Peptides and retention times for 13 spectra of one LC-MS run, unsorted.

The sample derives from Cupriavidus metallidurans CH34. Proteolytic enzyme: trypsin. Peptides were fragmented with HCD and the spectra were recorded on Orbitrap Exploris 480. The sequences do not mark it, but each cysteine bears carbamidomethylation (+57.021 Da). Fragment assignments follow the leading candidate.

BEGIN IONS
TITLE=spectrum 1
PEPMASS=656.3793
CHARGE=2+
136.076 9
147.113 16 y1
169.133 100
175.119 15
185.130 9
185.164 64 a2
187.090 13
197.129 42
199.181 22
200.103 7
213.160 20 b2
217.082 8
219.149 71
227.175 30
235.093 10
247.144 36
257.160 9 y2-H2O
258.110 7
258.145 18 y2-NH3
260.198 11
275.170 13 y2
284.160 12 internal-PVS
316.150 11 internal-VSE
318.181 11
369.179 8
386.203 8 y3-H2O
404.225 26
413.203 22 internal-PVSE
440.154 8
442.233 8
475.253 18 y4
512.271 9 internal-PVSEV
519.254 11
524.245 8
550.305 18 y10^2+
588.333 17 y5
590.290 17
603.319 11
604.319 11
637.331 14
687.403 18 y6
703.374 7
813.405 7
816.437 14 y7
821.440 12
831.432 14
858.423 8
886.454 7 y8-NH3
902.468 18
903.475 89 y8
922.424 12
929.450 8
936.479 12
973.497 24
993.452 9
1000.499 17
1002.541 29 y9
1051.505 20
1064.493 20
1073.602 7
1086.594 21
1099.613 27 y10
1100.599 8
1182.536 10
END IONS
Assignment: LVPVSEVLAEQK
Conf.: 99%
RT (min): 79.8

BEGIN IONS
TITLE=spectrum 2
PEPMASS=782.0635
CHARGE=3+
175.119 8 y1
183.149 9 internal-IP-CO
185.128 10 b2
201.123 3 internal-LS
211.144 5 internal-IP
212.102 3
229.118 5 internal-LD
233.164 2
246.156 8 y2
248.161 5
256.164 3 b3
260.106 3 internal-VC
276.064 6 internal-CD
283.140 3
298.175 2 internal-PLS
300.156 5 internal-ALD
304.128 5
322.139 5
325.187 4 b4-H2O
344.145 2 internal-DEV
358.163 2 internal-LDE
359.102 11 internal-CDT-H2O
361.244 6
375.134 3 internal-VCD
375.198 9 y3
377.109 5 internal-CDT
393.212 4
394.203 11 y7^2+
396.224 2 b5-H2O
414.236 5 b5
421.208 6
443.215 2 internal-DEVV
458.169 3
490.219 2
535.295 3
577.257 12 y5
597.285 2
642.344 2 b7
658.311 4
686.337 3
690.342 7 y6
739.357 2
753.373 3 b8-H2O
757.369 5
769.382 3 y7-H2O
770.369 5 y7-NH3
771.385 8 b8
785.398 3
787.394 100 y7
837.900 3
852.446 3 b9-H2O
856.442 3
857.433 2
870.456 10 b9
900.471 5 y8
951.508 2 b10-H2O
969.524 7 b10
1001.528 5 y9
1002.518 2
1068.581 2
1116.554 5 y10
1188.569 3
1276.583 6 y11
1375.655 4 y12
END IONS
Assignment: IAASALDEVVVCDTIPLSDEAR
Conf.: 99%
RT (min): 122.4

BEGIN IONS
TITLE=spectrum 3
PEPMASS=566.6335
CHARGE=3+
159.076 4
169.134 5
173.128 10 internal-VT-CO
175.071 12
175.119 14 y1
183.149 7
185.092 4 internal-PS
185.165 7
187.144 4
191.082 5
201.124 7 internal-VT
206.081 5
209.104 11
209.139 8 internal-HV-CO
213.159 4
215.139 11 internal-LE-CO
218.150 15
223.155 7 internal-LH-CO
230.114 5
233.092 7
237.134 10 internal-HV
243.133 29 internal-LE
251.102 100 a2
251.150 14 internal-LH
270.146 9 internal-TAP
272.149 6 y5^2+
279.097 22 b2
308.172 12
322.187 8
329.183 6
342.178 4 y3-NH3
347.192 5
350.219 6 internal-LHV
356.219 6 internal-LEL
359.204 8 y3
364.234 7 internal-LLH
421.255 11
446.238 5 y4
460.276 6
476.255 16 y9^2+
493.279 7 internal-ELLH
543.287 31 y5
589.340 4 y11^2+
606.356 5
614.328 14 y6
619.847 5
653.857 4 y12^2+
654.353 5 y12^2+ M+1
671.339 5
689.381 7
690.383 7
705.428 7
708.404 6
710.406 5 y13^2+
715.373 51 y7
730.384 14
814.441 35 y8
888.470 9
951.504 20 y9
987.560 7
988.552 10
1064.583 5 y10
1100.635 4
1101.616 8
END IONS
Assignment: DYLELLHVTAPSPSR
Conf.: 99%
Probable co-eluting peptide: SSLVAHLVAQTQLEAK [z=3] - b2 175.071, y2 218.150, y3 347.192, y4 460.276, y6 689.381, b7 708.404, y10 1100.635
RT (min): 105.7

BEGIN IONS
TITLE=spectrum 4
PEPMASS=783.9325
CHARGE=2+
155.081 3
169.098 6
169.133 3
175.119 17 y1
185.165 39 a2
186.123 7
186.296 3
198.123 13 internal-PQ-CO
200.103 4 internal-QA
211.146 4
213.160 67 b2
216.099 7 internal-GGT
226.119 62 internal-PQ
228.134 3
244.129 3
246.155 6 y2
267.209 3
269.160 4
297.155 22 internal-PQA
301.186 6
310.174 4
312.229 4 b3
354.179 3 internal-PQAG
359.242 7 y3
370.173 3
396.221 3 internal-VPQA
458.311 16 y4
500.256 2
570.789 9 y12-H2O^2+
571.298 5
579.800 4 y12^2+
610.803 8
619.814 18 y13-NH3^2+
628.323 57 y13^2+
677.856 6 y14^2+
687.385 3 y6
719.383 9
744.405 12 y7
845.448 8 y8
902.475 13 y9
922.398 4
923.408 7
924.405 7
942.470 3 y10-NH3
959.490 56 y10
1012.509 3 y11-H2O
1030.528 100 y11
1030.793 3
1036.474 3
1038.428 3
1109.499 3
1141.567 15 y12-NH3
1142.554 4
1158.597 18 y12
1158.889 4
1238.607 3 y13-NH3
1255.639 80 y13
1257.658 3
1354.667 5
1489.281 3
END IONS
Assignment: LVVPQAGGTGNDVLAR
Conf.: 99%
RT (min): 71.3

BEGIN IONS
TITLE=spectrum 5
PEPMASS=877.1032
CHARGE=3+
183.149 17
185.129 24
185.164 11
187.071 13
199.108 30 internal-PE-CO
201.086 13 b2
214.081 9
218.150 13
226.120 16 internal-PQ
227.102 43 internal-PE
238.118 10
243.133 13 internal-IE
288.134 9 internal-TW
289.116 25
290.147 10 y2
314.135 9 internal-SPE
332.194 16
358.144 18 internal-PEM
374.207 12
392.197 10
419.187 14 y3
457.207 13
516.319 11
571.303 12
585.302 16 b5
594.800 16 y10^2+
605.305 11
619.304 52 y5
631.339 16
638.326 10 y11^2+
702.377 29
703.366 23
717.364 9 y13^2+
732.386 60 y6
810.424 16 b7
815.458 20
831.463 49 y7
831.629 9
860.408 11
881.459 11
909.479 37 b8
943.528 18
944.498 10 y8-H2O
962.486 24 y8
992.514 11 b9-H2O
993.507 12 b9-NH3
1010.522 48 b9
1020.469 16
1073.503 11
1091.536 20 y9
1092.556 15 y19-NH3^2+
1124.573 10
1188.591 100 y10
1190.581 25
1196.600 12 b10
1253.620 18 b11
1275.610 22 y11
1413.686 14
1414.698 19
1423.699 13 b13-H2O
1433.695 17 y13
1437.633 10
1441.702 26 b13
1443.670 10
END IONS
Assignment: AEEVRPQVTWGTSPEMVISIEDR
Conf.: 99%
RT (min): 110.6

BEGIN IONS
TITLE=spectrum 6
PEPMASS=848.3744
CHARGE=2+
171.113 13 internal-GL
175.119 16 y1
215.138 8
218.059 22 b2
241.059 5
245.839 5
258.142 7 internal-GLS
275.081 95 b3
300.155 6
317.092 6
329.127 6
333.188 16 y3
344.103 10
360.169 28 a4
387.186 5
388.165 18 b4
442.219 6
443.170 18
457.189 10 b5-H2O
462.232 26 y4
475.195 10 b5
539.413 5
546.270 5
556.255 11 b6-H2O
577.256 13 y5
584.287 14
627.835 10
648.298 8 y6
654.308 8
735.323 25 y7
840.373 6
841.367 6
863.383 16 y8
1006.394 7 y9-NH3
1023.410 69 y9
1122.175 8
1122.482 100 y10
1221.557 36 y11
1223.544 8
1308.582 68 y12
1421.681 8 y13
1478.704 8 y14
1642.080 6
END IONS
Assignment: CGGLSVVCQSADEASR
Conf.: 99%
RT (min): 51.8

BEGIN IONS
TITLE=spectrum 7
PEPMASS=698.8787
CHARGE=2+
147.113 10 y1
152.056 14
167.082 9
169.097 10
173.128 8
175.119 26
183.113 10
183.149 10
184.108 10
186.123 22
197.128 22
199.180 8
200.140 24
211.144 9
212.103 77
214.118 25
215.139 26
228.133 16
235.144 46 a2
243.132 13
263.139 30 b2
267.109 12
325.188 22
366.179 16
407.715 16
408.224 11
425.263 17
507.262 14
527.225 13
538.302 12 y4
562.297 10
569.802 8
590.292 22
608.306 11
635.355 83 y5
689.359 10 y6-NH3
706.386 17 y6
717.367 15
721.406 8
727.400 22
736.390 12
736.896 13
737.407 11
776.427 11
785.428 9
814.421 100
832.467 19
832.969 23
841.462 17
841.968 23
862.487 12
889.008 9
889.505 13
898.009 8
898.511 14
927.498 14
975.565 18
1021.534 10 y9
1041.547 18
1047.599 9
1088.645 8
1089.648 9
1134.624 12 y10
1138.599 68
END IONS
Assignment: VYLDSLAPPFFK
Conf.: 99%
Probable co-eluting peptide: EIVEHVIARPPTEPLLLNVNIPNLPYEHIR [z=5] - y1 175.119, b2 243.132, y3 425.263, b5 608.306, y5 717.367, y6 814.421, y7 927.498, y8 1041.547, b9 1047.599, y9 1138.599
RT (min): 132.1

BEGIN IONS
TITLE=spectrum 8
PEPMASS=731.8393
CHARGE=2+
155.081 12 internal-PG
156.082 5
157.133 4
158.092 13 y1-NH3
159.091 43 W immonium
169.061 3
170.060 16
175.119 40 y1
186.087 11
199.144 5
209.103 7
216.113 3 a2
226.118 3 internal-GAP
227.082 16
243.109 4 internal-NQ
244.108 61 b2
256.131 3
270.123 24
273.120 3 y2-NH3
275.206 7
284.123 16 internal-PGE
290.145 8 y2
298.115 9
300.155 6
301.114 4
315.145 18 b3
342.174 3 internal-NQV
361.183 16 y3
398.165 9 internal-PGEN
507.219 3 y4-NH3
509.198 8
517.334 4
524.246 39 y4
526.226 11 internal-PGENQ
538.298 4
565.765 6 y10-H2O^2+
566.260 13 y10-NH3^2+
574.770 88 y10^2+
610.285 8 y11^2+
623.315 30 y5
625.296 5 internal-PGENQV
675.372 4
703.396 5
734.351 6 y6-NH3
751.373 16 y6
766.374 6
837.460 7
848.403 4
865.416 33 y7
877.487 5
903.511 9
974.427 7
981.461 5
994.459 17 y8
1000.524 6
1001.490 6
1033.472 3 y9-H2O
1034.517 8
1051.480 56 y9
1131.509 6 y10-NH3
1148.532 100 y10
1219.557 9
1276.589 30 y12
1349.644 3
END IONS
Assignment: WGAPGENQVYADR
Conf.: 99%
Probable co-eluting peptide: NADQMSLADIEKK [z=2] - b2 186.087, y2 275.206, b3 301.114, y4 517.334, y6 703.396, y8 903.511
RT (min): 51.6

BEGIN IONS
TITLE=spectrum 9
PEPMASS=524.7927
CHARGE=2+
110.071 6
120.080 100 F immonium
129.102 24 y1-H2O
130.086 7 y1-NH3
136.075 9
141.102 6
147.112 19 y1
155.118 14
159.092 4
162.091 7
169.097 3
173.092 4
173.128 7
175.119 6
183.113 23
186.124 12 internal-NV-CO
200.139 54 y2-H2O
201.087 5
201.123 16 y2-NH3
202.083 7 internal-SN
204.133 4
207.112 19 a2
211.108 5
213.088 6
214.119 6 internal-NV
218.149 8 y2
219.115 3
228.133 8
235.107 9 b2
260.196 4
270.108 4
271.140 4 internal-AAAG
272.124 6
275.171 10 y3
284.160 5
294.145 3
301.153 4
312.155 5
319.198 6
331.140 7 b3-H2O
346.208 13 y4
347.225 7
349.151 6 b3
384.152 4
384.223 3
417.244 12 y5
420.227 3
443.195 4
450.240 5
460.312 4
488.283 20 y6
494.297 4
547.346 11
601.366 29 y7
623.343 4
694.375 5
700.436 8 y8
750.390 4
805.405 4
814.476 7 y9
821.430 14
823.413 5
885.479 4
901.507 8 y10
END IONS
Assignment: FSNVLAAAGAK
Conf.: 99%
RT (min): 55.7

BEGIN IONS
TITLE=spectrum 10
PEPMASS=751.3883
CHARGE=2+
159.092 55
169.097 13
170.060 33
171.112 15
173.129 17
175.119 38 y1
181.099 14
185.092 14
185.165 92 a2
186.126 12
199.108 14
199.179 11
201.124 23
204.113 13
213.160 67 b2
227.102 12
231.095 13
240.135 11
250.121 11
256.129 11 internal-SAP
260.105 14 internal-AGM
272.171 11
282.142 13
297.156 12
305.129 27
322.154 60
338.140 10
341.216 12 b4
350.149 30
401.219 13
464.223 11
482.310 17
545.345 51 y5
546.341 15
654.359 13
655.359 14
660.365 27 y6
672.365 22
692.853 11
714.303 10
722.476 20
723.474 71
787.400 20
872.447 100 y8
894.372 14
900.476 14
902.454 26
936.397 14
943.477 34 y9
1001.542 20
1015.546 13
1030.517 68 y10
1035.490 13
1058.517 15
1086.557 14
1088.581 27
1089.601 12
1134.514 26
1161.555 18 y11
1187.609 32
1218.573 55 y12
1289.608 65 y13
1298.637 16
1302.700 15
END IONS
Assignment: IVAGMSAPDDGLISR
Conf.: 99%
RT (min): 74.8

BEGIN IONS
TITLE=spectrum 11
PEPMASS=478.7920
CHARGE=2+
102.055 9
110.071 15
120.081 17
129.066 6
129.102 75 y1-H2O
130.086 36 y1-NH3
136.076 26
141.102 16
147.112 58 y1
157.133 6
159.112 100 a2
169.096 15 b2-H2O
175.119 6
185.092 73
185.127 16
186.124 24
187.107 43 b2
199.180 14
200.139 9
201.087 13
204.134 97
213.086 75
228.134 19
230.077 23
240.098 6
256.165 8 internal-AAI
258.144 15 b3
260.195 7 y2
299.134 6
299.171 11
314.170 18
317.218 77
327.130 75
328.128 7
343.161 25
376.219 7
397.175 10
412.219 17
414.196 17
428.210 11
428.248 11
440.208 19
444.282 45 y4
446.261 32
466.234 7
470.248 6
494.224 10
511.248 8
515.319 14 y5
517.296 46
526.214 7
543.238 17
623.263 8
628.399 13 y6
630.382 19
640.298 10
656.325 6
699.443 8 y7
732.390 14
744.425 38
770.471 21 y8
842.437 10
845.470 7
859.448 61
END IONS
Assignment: SVAAIAPSLK
Conf.: 99%
RT (min): 56.3

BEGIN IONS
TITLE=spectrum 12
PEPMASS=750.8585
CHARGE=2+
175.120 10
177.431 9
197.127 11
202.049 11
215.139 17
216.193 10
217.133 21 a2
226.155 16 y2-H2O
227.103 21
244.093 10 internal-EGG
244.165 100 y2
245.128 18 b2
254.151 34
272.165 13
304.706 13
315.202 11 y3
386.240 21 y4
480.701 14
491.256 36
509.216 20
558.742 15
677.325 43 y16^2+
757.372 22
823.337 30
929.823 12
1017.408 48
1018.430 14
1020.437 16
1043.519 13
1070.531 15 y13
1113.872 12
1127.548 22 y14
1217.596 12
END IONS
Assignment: FPEGGGAQAGAGDAAPK
Conf.: 99%
RT (min): 33.1

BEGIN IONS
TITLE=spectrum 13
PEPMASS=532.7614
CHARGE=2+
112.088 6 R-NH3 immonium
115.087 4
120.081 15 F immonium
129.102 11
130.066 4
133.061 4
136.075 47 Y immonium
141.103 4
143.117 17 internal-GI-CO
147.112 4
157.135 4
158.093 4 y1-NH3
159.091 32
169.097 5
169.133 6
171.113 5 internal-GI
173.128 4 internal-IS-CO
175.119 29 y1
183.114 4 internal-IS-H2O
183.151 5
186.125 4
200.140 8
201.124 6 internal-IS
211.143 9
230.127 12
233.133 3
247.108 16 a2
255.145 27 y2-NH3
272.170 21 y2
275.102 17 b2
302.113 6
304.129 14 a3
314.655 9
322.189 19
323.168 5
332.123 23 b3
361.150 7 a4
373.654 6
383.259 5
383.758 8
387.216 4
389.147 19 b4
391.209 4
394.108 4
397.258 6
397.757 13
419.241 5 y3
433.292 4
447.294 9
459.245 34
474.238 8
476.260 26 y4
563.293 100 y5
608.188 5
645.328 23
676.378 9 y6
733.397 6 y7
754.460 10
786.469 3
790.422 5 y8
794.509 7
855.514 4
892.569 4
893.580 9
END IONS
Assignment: (-17.03)-QYGGISGFPR
Conf.: 99%
RT (min): 83.6